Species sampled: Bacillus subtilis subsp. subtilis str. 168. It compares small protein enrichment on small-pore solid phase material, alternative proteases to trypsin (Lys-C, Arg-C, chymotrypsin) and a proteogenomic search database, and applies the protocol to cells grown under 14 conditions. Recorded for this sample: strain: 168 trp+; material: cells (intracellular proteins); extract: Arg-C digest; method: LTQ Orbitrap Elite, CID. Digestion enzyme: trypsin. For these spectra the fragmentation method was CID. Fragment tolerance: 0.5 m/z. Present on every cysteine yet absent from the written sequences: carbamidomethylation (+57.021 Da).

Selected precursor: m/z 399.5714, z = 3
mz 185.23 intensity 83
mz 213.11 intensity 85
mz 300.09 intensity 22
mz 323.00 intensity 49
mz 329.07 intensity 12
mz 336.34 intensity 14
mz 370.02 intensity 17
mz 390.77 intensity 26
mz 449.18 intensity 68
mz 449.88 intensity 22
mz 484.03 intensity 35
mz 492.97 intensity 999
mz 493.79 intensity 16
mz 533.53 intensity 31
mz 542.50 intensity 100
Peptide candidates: {"IVSPESAPIKR": "very likely, 85%"}
Elemental formula: C53H93N15O16
Error: -0.1 ppm
Share of listed intensity explained: 87%
Protein match: Extracellular matrix regulatory protein A (remA, Q7WY72)
Protein's organism: Bacillus subtilis
Peak labels: 449.18: y8++, 492.97: y9++, 542.50: y10++, 213.11: b2+, 533.53: y10-H2O++, 185.23: a2+